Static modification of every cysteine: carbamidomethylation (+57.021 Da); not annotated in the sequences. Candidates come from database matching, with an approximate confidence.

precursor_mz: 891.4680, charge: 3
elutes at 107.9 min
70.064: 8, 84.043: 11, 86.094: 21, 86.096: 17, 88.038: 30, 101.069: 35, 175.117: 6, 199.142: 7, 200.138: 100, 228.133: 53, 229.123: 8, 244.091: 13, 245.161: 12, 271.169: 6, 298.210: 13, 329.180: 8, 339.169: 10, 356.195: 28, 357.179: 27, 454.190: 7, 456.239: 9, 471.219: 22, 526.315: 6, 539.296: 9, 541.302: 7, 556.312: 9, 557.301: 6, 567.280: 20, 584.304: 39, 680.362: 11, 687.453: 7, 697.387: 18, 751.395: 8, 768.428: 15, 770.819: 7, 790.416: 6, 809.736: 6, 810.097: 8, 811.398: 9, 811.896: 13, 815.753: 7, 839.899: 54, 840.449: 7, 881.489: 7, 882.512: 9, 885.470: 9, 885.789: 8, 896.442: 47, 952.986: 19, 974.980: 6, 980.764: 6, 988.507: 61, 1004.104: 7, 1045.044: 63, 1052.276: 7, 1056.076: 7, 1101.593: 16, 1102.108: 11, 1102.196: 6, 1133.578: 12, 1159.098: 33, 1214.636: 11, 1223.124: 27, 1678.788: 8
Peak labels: 84.043 immonium E-18, 86.096 immonium L/I, 88.038 immonium D, 175.117 y1, 200.138 a2, 228.133 b2, 244.091 int. QD, 298.210 int. IIA, 339.169 b3-17, 356.195 b3, 357.179 int. LQD, 454.190 b4-17, 471.219 b4, 556.312 a5, 567.280 b5-17, 584.304 b5, 680.362 b6-17, 687.453 y6, 697.387 b6, 751.395 b7-17, 768.428 b7, 811.398 y14^2, 811.896 y14^2 13C, 815.753 y22^3, 839.899 y15^2, 885.470 prec-18^3, 885.789 prec-17^3, 896.442 y16^2, 952.986 y17^2, 988.507 y18^2, 1045.044 y19^2, 1101.593 y20^2, 1133.578 y10, 1159.098 y21^2, 1214.636 y22-17^2, 1223.124 y22^2, 1678.788 y15
Possible identities: {"NLQDIIAILGMDELSEDDKLTVAR": "99%"}
Modifications: none | Elemental formula: C114H194N30O41S | Precursor error: +3.1 ppm | Bonds covered: 12 of 23 | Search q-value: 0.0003 | Observed mass: 2671.382 Da

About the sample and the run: The sample comes from Morus alba. Sample conditions: material: suspension culture cells; extract: total protein, phenol extraction, tryptic digest; treatment: control (unelicited); time: 72 h. The digesting enzyme was trypsin. MS2 spectra: CID, acquired on 6550 iFunnel Q-TOF LC/MS.